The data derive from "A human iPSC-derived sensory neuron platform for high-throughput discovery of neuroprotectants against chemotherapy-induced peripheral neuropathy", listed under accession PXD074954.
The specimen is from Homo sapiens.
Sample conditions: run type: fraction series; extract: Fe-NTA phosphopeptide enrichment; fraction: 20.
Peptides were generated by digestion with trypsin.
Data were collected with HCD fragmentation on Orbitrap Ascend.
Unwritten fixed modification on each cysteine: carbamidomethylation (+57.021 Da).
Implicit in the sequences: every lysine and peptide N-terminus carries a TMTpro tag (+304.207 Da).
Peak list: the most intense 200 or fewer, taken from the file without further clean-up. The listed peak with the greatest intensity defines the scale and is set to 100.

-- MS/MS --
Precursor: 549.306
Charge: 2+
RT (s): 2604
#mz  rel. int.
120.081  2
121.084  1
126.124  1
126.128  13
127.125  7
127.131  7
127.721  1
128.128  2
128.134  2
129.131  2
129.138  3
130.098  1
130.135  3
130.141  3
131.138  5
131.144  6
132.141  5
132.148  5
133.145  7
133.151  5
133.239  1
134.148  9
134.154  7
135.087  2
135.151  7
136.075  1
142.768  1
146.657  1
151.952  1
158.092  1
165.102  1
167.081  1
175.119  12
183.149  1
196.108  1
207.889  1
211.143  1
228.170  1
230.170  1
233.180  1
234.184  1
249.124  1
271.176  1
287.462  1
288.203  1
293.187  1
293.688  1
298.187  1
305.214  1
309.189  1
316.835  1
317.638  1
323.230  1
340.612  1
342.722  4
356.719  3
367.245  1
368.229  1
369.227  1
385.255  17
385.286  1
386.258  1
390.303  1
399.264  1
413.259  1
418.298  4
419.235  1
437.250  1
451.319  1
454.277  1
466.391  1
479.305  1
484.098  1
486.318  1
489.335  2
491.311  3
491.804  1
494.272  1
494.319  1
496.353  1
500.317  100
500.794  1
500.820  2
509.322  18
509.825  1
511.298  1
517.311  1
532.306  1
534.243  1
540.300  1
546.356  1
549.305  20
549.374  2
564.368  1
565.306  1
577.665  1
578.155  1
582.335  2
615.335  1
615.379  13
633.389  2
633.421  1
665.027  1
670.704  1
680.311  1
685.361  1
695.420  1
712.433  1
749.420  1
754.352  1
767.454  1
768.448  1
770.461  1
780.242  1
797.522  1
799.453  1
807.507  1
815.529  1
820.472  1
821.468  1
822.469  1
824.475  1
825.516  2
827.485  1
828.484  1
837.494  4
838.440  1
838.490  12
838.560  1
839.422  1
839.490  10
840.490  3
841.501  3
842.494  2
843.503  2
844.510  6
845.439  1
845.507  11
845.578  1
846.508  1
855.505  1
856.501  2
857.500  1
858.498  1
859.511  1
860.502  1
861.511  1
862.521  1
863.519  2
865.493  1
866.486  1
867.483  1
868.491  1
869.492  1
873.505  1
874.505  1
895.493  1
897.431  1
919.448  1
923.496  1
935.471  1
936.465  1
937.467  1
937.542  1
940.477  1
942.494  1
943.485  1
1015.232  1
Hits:
1) LAGS(+79.97)PIR, probability 0.99
Modifications: phosphorylation on S4; Elemental formula: C39[13C]7H82N11[15N]2O15P; Cleavages seen: 6 of 6; From protein: MAP kinase-activating death domain protein (MADD, Q8WXG6); Order not shown by the fragments: none
Peak annotations:
m/z 175.119: y1
m/z 288.203: y2
m/z 385.255: y3
m/z 680.311: y6
m/z 418.298: b1
m/z 489.335: b2
m/z 546.356: b3
m/z 923.496: b6
m/z 158.092: y1-NH3
m/z 271.176: y2-NH3
m/z 367.245: y3-H2O
m/z 368.229: y3-NH3
m/z 454.277: y4-H3PO4
m/z 534.243: y4-H2O
m/z 511.298: y5-H3PO4
m/z 582.335: y6-H3PO4
m/z 615.379: b4-H3PO4
m/z 712.433: b5-H3PO4
m/z 825.516: b6-H3PO4
m/z 390.303: a1
m/z 895.493: a6
m/z 500.317: p-H3PO4++
m/z 540.300: p-H2O++
m/z 549.305: p++
m/z 183.149: internal PI-CO
m/z 211.143: internal PI
m/z 305.214: intact tag
m/z 126.124: tag reporter
m/z 126.128: tag reporter
m/z 127.125: tag reporter
m/z 127.131: tag reporter
m/z 128.128: tag reporter
m/z 128.134: tag reporter
m/z 129.131: tag reporter
m/z 129.138: tag reporter
m/z 130.135: tag reporter
m/z 130.141: tag reporter
m/z 131.138: tag reporter
m/z 131.144: tag reporter
m/z 132.141: tag reporter
m/z 132.148: tag reporter
m/z 133.145: tag reporter
m/z 133.151: tag reporter
m/z 134.148: tag reporter
m/z 134.154: tag reporter
m/z 135.151: tag reporter
m/z 386.258: y3 13C
m/z 500.820: p-H3PO4++ 13C